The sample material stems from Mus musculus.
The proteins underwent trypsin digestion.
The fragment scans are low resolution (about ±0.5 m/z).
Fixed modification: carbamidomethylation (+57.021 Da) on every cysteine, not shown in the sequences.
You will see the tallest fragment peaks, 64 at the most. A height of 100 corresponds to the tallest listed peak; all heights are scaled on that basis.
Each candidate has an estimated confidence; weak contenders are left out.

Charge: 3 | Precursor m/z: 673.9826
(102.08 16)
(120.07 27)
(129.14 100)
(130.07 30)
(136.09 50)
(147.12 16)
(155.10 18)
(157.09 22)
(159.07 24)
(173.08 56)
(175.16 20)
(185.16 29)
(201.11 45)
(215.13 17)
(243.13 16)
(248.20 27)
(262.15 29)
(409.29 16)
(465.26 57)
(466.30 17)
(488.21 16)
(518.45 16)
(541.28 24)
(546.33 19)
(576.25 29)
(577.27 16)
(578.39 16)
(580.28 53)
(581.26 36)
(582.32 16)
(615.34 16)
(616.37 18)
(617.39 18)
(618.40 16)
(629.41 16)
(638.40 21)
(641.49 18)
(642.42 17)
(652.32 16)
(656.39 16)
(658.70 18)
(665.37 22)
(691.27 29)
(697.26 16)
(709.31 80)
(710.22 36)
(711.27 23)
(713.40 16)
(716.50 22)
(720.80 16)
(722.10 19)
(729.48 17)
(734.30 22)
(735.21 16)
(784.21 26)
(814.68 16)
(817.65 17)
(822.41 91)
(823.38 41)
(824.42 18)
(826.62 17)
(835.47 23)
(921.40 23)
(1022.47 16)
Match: AEGNSKFTYTVLEDGCTK (secure, 99%)
Error: +0.2 ppm
Explained intensity: 51%
Bond coverage: 11 of 17
Neutral mass: 2018.926 Da
Order taken from the database: A1-E2, G3-F7, G15-C16
Peaks accounted for: 120.07 = Imm-F; 129.14 = y1-H2O+; 136.09 = Imm-Y; 147.12 = y1+; 173.08 = a2+; 201.11 = b2+; 248.20 = y2+; 465.26 = y4+; 466.30 = y4+ iso1; 541.28 = b10-H2O++; 580.28 = y5+; 656.39 = b12++; 691.27 = y6-H2O+; 709.31 = y6+; 710.22 = y6+ iso1; 720.80 = b13++; 734.30 = b7+; 822.41 = y7+; 823.38 = y7+ iso1; 835.47 = b8+; 921.40 = y8+; 1022.47 = y9+